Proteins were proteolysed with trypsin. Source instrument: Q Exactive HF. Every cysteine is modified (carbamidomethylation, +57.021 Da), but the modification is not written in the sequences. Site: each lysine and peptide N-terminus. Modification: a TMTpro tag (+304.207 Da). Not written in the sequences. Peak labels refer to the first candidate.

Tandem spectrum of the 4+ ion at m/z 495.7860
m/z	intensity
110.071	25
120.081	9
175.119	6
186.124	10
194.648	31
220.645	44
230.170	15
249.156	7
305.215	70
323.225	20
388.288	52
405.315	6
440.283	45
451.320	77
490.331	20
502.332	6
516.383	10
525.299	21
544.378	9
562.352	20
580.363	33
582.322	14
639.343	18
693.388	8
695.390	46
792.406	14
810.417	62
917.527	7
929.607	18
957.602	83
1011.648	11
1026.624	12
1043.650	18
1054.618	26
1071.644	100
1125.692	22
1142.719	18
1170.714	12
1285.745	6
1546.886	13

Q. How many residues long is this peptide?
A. It has 9 residues.

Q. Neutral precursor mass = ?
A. 1979.115 Da, from (m/z − 1.00728) × 4.

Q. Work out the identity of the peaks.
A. y1 +K (451.320); y2 +E (580.363); y3 +D (695.390); y4 +N[+0.9840] (810.417); b3 +KGY (957.602); b4 +N (1071.644); b5 +V (1170.714); b6 +N[+0.9840] (1285.745); y2-18 (562.352); y4-18 (792.406); b4-17 (1054.618); a3 (929.607); a4 (1043.650); a5 (1142.719); tag ion (305.215)

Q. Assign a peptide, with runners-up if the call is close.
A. KGYNVN[+0.9840]DEK (0.99)